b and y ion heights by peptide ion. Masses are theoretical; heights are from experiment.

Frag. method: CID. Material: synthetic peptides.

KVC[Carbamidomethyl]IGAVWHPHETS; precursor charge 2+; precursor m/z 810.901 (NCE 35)
-----
228.171 (I=1) [b2];
336.140 (I=1) [y3];
388.201 (I=3) [b3];
447.199 (I=2) [y7²⁺];
473.199 (I=18) [y4];
496.733 (I=1) [y8²⁺];
501.285 (I=10) [b4];
526.279 (I=1) [b9²⁺];
532.251 (I=1) [y9²⁺];
558.307 (I=3) [b5];
560.762 (I=1) [y10²⁺];
570.252 (I=68) [y5];
617.304 (I=1) [y11²⁺];
629.344 (I=18) [b6];
643.335 (I=21) [b11²⁺];
697.320 (I=18) [y12²⁺];
707.311 (I=52) [y6];
707.856 (I=52) [b12²⁺];
728.412 (I=22) [b7];
746.854 (I=22) [y13²⁺];
758.380 (I=47) [b13²⁺];
893.390 (I=25) [y7];
914.492 (I=28) [b8];
992.458 (I=16) [y8];
1051.551 (I=100) [b9];
1063.496 (I=7) [y9];
1120.517 (I=30) [y10];
1148.603 (I=4) [b10];
1233.601 (I=11) [y11];
1285.662 (I=2) [b11];
1393.632 (I=8) [y12];
1414.705 (I=1) [b12];
1492.700 (I=2) [y13]
-----

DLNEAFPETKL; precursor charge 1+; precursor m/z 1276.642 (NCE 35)
-----
361.245 (I=3) [y3];
472.204 (I=2) [b4];
490.287 (I=2) [y4];
543.241 (I=5) [b5];
587.340 (I=100) [y5];
690.309 (I=13) [b6];
734.408 (I=26) [y6];
787.362 (I=2) [b7];
805.445 (I=16) [y7];
916.405 (I=6) [b8];
934.488 (I=7) [y8];
1017.452 (I=7) [b9];
1048.531 (I=13) [y9];
1145.547 (I=6) [b10];
1161.615 (I=91) [y10]
-----

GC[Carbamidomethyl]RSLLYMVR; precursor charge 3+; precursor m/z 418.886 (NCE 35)
-----
175.119 (I=15) [y1];
203.118 (I=5) [y3²⁺];
218.059 (I=2) [b2];
231.100 (I=2) [b4²⁺];
274.187 (I=40) [y2];
284.649 (I=66) [y4²⁺];
287.642 (I=14) [b5²⁺];
341.191 (I=41) [y5²⁺];
344.184 (I=94) [b6²⁺];
374.160 (I=12) [b3];
397.733 (I=18) [y6²⁺];
405.228 (I=69) [y3];
425.716 (I=10) [b7²⁺];
461.193 (I=4) [b4];
491.236 (I=14) [b8²⁺];
519.300 (I=6) [y8²⁺];
540.770 (I=3) [b9²⁺];
568.291 (I=100) [y4];
574.277 (I=24) [b5];
599.315 (I=5) [y9²⁺];
681.375 (I=15) [y5];
687.361 (I=29) [b6];
794.459 (I=1) [y6];
850.424 (I=2) [b7];
881.491 (I=1) [y7];
981.464 (I=1) [b8]
-----